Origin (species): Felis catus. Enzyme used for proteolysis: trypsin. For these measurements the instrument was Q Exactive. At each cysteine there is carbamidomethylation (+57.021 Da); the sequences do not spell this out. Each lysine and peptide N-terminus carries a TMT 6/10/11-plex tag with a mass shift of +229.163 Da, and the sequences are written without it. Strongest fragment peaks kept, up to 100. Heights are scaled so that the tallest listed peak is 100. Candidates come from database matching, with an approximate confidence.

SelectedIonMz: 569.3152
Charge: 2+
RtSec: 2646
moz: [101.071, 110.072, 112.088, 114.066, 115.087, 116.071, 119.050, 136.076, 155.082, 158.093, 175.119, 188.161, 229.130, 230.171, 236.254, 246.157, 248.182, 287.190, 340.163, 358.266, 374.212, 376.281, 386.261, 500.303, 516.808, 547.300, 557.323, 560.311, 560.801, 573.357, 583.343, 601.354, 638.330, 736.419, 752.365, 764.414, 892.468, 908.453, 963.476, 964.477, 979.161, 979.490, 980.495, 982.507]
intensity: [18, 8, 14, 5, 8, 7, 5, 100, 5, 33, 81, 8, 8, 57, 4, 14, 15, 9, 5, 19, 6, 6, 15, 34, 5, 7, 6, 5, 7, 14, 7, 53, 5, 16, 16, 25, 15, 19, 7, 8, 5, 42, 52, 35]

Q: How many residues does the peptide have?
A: Residue count: 8.

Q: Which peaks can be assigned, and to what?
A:
immonium Q 101.07
immonium R-NH3 112.09
immonium Y 136.08
y1-NH3 158.09
y1 175.12
y2-NH3 229.13
whole tag 230.17
y2 246.16
b1 287.19
a2 358.27
y3 374.21
b2 386.26
b3 500.30
precursor-H2O^2+ 560.31
precursor-NH3^2+ 560.80
a4 573.36
b4-H2O 583.34
b4 601.35
y5 638.33
a5 736.42
y6 752.37
b5 764.41
b6 892.47

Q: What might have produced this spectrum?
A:
  GVNTYQAR | confident

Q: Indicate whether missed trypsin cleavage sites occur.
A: No missed cleavages.

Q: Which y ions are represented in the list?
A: y1, y2, y3, y5 and y6.